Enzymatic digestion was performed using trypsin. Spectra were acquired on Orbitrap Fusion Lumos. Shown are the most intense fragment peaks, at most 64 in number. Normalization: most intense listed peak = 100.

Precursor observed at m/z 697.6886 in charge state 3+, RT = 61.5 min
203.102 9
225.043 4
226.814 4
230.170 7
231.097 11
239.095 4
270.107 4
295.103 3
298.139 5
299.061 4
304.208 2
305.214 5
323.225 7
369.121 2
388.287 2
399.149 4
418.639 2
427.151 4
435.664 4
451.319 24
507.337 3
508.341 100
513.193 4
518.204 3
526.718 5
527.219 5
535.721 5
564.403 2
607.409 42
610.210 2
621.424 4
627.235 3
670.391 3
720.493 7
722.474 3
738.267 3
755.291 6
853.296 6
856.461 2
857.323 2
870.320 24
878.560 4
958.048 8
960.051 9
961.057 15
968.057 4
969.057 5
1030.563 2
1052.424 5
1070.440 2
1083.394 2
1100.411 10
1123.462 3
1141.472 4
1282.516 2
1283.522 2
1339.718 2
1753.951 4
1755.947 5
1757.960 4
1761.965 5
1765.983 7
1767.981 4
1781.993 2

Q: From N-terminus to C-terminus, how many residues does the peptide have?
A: The peptide has 17 residues.

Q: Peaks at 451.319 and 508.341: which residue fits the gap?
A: Difference 57.022, in line with glycine (G) (residue mass 57.021).

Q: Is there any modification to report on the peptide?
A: Yes, modified as follows: a TMTpro tag on K17.

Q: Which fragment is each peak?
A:
451.32 → y1+ +K[TMTpro]
508.34 → y2+ +G
607.41 → y3+ +V
304.21 → y3++
720.49 → y4+ +L
878.56 → y6+ +SA
231.10 → b2+ +TE
857.32 → b8+
1100.41 → b10+ +QD
1083.39 → b10-NH3+
1282.52 → b12-H2O+
203.10 → a2+
270.11 → internal-PGD
399.15 → internal-EPGD
513.19 → internal-PGDEN
627.24 → internal-PGDENN
305.21 → whole tag
1283.52 → b12-H2O+ isotope

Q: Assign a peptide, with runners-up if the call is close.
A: TEPGDENNQDISALVGK[TMTpro] (prob. 99%)

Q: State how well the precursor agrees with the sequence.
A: The calculated value is m/z 697.6890, and the resulting error is -0.6 ppm.

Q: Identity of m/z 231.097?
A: m/z 231.097 is identified as b2+, representing the first 2 residues (TE), charge 1+.

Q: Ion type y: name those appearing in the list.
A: y1, y2, y3, y4 and y6.